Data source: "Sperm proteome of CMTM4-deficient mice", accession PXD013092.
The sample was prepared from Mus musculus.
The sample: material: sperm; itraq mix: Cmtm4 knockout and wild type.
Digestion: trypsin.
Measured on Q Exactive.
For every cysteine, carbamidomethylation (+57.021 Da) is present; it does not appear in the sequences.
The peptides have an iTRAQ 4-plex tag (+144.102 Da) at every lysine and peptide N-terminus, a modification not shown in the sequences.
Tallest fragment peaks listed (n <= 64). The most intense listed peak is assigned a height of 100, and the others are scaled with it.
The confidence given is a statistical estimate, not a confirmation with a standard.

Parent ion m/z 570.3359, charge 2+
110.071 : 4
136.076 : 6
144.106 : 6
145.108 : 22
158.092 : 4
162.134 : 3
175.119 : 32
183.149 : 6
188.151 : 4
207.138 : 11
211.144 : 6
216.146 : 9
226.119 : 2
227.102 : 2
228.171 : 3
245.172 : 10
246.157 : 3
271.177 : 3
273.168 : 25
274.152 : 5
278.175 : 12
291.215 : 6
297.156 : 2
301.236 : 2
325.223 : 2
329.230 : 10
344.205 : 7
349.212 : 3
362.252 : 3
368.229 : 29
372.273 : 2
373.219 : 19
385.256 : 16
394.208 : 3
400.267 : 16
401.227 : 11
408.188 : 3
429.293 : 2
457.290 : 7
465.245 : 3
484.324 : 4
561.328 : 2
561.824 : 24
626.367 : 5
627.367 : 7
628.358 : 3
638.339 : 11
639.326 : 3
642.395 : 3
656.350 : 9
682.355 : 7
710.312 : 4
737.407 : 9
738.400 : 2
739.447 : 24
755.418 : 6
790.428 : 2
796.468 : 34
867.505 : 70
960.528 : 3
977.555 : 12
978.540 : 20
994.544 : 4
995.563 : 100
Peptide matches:
* QAGPASVPLR, confident
Modifications: only the fixed ones
Theoretical neutral mass: 1138.6580 Da
Share of listed intensity explained: 54%
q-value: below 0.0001
Organism: Mus musculus
Measured neutral mass: 1138.657 Da
Residues whose order the peaks leave open: A5-S6, P8-L9
Peak assignments:
whole tag	145.108
y1-NH3	158.092
y1	175.119
internal PL-CO	183.149
internal PL	211.144
internal AGP	226.119
a1	245.172
y2-NH3	271.177
b1	273.168
internal AGPA	297.156
b2	344.205
y3-NH3	368.229
y3	385.256
b3	401.227
y4	484.324
precursor-H2O++	561.328
precursor-NH3++	561.824
a6	628.358
b6-H2O	638.339
b6-NH3	639.326
y6	642.395
b6	656.350
b7-H2O	737.407
y7	739.447
b7	755.418
y8	796.468
y9	867.505